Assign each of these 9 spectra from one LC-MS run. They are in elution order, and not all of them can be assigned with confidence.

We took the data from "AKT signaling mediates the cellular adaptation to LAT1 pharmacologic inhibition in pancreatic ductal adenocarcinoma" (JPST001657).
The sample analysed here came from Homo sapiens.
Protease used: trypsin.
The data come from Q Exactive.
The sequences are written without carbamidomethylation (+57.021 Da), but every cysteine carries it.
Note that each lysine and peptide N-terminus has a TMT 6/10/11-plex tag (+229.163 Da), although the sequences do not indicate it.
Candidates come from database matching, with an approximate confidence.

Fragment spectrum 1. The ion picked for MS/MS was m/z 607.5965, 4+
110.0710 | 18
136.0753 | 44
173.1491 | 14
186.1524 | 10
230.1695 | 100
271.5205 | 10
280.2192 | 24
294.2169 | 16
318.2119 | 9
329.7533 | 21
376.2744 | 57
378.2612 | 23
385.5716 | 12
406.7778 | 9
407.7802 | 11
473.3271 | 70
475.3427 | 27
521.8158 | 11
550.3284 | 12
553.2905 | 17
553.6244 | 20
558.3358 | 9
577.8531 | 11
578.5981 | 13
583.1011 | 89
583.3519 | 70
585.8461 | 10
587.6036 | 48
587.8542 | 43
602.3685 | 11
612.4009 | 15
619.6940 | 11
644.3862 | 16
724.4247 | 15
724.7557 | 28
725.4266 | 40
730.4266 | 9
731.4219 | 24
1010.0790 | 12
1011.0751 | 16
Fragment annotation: 376.2744 [y1] | 473.3271 [y2] | 602.3685 [y3] | 644.3862 [y8++] | 294.2169 [b1++] | 378.2612 [b3-H3PO4++] | 521.8158 [b6-H3PO4++] | 550.3284 [b7-H3PO4++] | 585.8461 [b8-H3PO4++] | 583.1011 [precursor-H3PO4++++] | 230.1695 [whole tag] | 583.3519 [precursor-H3PO4++++ isotope]
Sequence: KVS[+79.9663]SAEGAAKEEPK
ID confidence: fairly high, 90%
Not ruled out: KVSS[+79.9663]AEGAAKEEPK, very low, 5%
Positional isomers that this scan does not fully resolve.
Modifications: phosphorylation on S3 | Neutral mass: 2426.357 Da | Order not shown by the fragments: V2-E6, G7-E11

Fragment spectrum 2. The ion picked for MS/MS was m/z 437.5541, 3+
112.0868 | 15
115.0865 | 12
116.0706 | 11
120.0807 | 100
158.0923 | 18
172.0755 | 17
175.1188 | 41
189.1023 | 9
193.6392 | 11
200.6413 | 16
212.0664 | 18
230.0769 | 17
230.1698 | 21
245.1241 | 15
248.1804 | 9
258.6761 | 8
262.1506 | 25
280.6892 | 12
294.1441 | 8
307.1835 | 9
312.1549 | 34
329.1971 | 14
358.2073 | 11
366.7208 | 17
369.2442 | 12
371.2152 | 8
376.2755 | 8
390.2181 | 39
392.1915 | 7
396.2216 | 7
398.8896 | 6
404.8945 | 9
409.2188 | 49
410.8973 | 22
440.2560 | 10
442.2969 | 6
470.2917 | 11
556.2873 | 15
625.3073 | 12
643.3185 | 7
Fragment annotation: 175.1188 [y1] | 262.1506 [y2] | 409.2188 [y3] | 556.2873 [y4] | 193.6392 [b1++] | 158.0923 [y1-NH3] | 245.1241 [y2-NH3] | 392.1915 [y3-NH3] | 625.3073 [y5-H3PO4] | 470.2917 [b2-NH3] | 329.1971 [b4-H3PO4++] | 404.8945 [precursor-H3PO4+++] | 112.0868 [Imm-R-NH3] | 120.0807 [Imm-F] | 230.1698 [whole tag]
Sequence: RTTS[+79.9663]FFSR
ID confidence: low, 45%
Not ruled out: RTT[+79.9663]SFFSR, low, 40%; RT[+79.9663]TSFFSR, very low, 10%
Positional isomers that this scan does not fully resolve.
Neutral mass: 1309.640 Da

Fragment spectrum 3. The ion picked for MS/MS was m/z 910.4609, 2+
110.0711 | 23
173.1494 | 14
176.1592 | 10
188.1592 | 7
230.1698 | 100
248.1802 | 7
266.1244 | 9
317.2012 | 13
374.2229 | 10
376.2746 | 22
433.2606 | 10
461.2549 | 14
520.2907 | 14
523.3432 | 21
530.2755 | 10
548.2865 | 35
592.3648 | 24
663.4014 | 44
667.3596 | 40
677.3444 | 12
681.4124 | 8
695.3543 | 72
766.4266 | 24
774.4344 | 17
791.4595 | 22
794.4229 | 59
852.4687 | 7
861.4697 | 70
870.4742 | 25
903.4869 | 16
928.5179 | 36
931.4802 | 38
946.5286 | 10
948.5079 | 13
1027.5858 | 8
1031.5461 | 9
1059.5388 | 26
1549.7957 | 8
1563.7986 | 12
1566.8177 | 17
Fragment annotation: 376.2746 [y1] | 523.3432 [y2] | 317.2012 [b1] | 374.2229 [b2] | 461.2549 [b3] | 548.2865 [b4] | 695.3543 [b5] | 794.4229 [b6] | 931.4802 [b7] | 1059.5388 [b8] | 530.2755 [b8++] | 592.3648 [y3-H3PO4] | 663.4014 [y4-H3PO4] | 791.4595 [y5-H3PO4] | 928.5179 [y6-H3PO4] | 1027.5858 [y7-H3PO4] | 677.3444 [b5-H2O] | 433.2606 [a3] | 520.2907 [a4] | 667.3596 [a5] | 766.4266 [a6] | 903.4869 [a7] | 1031.5461 [a8] | 861.4697 [precursor-H3PO4++] | 266.1244 [int HQ] | 110.0711 [Imm-H] | 230.1698 [whole tag]
Sequence: SGSSFVHQAS[+79.9663]FK
ID confidence: high, 99%
Modifications: phosphorylation on S10 | Neutral mass: 1818.907 Da | Order not shown by the fragments: A9-S10

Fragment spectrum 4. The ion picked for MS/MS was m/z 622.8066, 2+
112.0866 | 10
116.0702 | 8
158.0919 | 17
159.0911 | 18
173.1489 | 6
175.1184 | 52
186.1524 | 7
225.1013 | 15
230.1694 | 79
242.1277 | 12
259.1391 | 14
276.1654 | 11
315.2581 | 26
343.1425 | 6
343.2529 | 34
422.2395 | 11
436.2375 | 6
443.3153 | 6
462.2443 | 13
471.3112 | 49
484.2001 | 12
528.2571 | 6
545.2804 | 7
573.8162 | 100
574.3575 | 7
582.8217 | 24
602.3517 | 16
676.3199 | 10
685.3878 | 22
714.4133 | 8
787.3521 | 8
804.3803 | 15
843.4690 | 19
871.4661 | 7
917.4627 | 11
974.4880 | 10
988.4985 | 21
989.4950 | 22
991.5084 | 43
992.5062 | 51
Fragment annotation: 175.1184 [y1] | 276.1654 [y2] | 462.2443 [y3] | 343.2529 [b1] | 471.3112 [b2] | 602.3517 [b3] | 158.0919 [y1-NH3] | 259.1391 [y2-NH3] | 545.2804 [y4-H3PO4] | 676.3199 [y5-H3PO4] | 804.3803 [y6-H3PO4] | 685.3878 [b4-H3PO4] | 871.4661 [b5-H3PO4] | 315.2581 [a1] | 443.3153 [a2] | 574.3575 [a3] | 573.8162 [precursor-H3PO4++] | 112.0866 [Imm-R-NH3] | 159.0911 [Imm-W] | 230.1694 [whole tag]
Sequence: IQMT[+79.9663]WTR
ID confidence: high, 99%
Modifications: phosphorylation on T4 | Neutral mass: 1243.599 Da | Order not shown by the fragments: none

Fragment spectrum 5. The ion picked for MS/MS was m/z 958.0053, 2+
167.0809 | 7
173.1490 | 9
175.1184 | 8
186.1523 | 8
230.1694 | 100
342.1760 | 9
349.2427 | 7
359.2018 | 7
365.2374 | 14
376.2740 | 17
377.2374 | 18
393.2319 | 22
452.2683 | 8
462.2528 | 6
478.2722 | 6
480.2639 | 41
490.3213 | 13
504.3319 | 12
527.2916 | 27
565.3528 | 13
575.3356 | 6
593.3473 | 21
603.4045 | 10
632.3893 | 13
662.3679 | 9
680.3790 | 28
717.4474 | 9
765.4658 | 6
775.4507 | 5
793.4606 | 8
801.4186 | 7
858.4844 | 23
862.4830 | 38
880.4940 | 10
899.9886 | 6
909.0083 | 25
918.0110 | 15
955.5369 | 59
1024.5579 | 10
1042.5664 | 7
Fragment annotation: 376.2740 [y1] | 504.3319 [y2] | 632.3893 [y3] | 858.4844 [y5] | 955.5369 [y6] | 478.2722 [y6++] | 393.2319 [b1] | 480.2639 [b2] | 593.3473 [b3] | 680.3790 [b4] | 793.4606 [b5] | 1024.5579 [y7-H3PO4] | 462.2528 [b2-H2O] | 575.3356 [b3-H2O] | 662.3679 [b4-H2O] | 775.4507 [b5-H2O] | 862.4830 [b6-H3PO4] | 365.2374 [a1] | 452.2683 [a2] | 565.3528 [a3] | 765.4658 [a5] | 909.0083 [precursor-H3PO4++] | 230.1694 [whole tag]
Sequence: YSISLS[+79.9663]PPEQQK
ID confidence: high, 99%
Modifications: phosphorylation on S6 | Neutral mass: 1913.996 Da | Order not shown by the fragments: P8-E9

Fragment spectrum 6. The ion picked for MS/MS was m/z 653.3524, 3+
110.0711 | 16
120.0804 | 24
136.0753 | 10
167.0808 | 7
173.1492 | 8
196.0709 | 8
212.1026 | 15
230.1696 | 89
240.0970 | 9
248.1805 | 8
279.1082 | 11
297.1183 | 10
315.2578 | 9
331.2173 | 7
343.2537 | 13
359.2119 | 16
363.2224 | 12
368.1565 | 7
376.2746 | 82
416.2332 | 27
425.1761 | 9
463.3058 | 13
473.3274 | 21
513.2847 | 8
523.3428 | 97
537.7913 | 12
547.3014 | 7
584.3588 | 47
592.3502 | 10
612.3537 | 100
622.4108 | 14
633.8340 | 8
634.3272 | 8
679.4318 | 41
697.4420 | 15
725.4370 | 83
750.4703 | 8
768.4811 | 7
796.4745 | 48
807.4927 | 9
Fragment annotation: 376.2746 [y1] | 523.3428 [y2] | 622.4108 [y3] | 679.4318 [y4] | 750.4703 [y5] | 807.4927 [y6] | 359.2119 [b1] | 416.2332 [b2] | 513.2847 [b3] | 612.3537 [b4] | 725.4370 [b5] | 796.4745 [b6] | 331.2173 [a1] | 584.3588 [a4] | 697.4420 [a5] | 768.4811 [a6] | 120.0804 [Imm-F] | 230.1696 [whole tag]
Sequence: EGPVLATS[+79.9663]SGAGVFK
ID confidence: low, 50%
Not ruled out: EGPVLATSS[+79.9663]GAGVFK, very low, 30%; EGPVLAT[+79.9663]SSGAGVFK, very low, 20%
Positional isomers that this scan does not fully resolve.
Neutral mass: 1957.035 Da

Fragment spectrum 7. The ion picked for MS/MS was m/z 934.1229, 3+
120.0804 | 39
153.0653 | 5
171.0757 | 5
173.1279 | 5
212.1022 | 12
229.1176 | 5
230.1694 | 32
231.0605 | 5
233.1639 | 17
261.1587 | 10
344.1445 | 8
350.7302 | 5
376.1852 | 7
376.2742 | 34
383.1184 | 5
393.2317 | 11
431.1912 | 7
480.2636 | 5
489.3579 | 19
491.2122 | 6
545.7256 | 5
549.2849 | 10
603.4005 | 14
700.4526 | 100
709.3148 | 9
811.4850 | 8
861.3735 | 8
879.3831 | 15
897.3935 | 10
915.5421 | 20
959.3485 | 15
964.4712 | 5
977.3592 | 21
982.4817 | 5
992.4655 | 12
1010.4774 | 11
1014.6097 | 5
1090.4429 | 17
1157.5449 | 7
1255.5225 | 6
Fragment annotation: 376.2742 [y1] | 489.3579 [y2] | 603.4005 [y3] | 700.4526 [y4] | 350.7302 [y4++] | 915.5421 [y6] | 1014.6097 [y7] | 393.2317 [b1] | 480.2636 [b2] | 1255.5225 [b8] | 811.4850 [y5-NH3] | 549.2849 [b3-H3PO4] | 709.3148 [b4-H3PO4] | 897.3935 [b6-H3PO4] | 977.3592 [b6-H2O] | 1010.4774 [b7-H3PO4] | 1090.4429 [b7-H2O] | 1157.5449 [b8-H3PO4] | 212.1022 [int PN] | 229.1176 [int LD] | 231.0605 [int DD] | 233.1639 [int IF-CO] | 261.1587 [int IF] | 344.1445 [int LDD] | 376.1852 [int FLD] | 491.2122 [int FLDD] | 120.0804 [Imm-F] | 230.1694 [whole tag]
Sequence: YSS[+79.9663]CSTIFLDDSTVSQPNLK
ID confidence: medium, 80%
Not ruled out: YSSCS[+79.9663]TIFLDDSTVSQPNLK, very low, 15%
Positional isomers that this scan does not fully resolve.
Neutral mass: 2799.347 Da

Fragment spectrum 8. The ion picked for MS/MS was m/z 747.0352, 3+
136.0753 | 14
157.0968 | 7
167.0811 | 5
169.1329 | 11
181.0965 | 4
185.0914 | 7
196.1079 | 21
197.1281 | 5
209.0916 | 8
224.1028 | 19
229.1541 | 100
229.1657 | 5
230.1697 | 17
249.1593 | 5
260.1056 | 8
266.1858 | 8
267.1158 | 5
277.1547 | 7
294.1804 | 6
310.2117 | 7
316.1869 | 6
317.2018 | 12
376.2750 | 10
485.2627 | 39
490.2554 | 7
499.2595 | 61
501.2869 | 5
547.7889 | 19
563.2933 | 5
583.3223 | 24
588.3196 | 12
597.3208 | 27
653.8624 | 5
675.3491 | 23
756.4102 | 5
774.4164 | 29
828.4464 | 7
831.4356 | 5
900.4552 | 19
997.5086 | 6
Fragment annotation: 229.1541 [y2] | 316.1869 [y3] | 317.2018 [b1] | 501.2869 [b3] | 588.3196 [b4] | 675.3491 [b5] | 774.4164 [b6] | 831.4356 [b7] | 756.4102 [b6-H2O] | 900.4552 [b8-H3PO4] | 997.5086 [b9-H3PO4] | 294.1804 [int PPV] | 310.2117 [int PVL] | 136.0753 [Imm-Y] | 230.1697 [whole tag]
Sequence: SPSSSVGS[+79.9663]PPVLYMQPSPL
ID confidence: high, 99%
Modifications: phosphorylation on S8 | Neutral mass: 2238.084 Da | Order not shown by the fragments: P2-S3, S8-P16, P18-L19

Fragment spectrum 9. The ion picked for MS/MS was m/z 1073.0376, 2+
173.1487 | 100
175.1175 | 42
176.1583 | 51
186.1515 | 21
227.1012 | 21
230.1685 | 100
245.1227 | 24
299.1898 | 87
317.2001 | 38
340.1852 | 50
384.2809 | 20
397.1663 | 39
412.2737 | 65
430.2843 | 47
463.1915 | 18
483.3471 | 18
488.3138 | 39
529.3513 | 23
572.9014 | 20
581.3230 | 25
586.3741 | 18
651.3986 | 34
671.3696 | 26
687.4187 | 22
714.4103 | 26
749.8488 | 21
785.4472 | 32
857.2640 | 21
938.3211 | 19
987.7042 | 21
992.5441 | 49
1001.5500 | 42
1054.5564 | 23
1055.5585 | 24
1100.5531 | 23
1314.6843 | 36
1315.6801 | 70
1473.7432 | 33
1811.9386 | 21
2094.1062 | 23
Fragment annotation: 175.1175 [y1] | 488.3138 [y4] | 714.4103 [y6] | 785.4472 [y7] | 317.2001 [b1] | 430.2843 [b2] | 529.3513 [b3] | 586.3741 [b4] | 687.4187 [b5] | 245.1227 [y2-NH3] | 1054.5564 [y9-CH4SO] | 1100.5531 [y9-H2O] | 412.2737 [b2-H2O] | 340.1852 [int PEL] | 230.1685 [whole tag] | 1055.5585 [y9-CH4SO isotope]
Sequence: SLVGTPY[+79.9663]WM[+15.9949]APELISR
ID confidence: low, 55%
Not ruled out: SLVGT[+79.9663]PYWM[+15.9949]APELISR, low, 40%
Positional isomers that this scan does not fully resolve.
Neutral mass: 2144.061 Da